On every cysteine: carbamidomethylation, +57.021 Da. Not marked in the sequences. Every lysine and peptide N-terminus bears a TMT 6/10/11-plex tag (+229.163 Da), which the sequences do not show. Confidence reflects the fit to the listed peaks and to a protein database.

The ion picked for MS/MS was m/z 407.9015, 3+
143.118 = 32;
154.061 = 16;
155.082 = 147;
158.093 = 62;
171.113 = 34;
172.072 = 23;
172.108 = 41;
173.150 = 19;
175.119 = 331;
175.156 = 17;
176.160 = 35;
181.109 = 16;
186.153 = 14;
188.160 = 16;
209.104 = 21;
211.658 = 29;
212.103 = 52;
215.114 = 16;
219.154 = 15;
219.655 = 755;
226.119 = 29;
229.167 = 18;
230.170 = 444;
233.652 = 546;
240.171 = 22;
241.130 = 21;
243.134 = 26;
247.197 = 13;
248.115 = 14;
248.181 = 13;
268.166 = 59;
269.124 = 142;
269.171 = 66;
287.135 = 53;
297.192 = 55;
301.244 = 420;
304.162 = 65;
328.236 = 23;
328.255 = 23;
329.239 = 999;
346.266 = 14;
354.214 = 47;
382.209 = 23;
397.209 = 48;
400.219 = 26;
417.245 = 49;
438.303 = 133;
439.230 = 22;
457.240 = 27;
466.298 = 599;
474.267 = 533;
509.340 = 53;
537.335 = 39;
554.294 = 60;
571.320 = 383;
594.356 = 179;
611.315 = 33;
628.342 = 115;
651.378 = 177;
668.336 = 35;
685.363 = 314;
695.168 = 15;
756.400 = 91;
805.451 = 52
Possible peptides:
1. VHAGGPGLER (firm)
PTMs: only the fixed ones
Elemental formula: C50[13C]4H89N16[15N]O15
Calculated monoisotopic mass: 1220.6829 Da
Precursor error: -0.2 ppm
Stretches of unproven order: none
Fragment ions:
143.118 = 32 internal GL-28;
154.061 = 16 none;
155.082 = 147 internal GP;
158.093 = 62 y1-17;
171.113 = 34 internal GL;
172.072 = 23 none;
172.108 = 41 none;
173.150 = 19 none;
175.119 = 331 y1;
175.156 = 17 none;
176.160 = 35 none;
181.109 = 16 internal HA-28;
186.153 = 14 none;
188.160 = 16 none;
209.104 = 21 internal HA;
211.658 = 29 none;
212.103 = 52 internal GGP;
215.114 = 16 none;
219.154 = 15 none;
219.655 = 755 none;
226.119 = 29 none;
229.167 = 18 none;
230.170 = 444 whole tag;
233.652 = 546 b2^2;
240.171 = 22 none;
241.130 = 21 none;
243.134 = 26 internal LE;
247.197 = 13 none;
248.115 = 14 none;
248.181 = 13 none;
268.166 = 59 internal PGL;
269.124 = 142 internal GGPG;
269.171 = 66 b3^2;
287.135 = 53 y2-17;
297.192 = 55 none;
301.244 = 420 a1;
304.162 = 65 y2;
328.236 = 23 none;
328.255 = 23 none;
329.239 = 999 b1;
346.266 = 14 none;
354.214 = 47 none;
382.209 = 23 none;
397.209 = 48 internal PGLE;
400.219 = 26 y3-17;
417.245 = 49 y3;
438.303 = 133 a2;
439.230 = 22 none;
457.240 = 27 y4-17;
466.298 = 599 b2;
474.267 = 533 y4;
509.340 = 53 a3;
537.335 = 39 b3;
554.294 = 60 y5-17;
571.320 = 383 y5;
594.356 = 179 b4;
611.315 = 33 y6-17;
628.342 = 115 y6;
651.378 = 177 b5;
668.336 = 35 y7-17;
685.363 = 314 y7;
695.168 = 15 none;
756.400 = 91 y8;
805.451 = 52 b7

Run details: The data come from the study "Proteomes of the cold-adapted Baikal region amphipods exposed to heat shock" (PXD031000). Recorded for this sample: organism: Eulimnogammarus cyaneus; material: whole body; mixed conditions: heat shock (24.6 °C, 24 h), control 6 °C before and after exposition, pooled reference. Protease used: trypsin. Spectra from Q Exactive. Processing: isotope clusters collapsed and converted to charge 1; other peaks left as measured.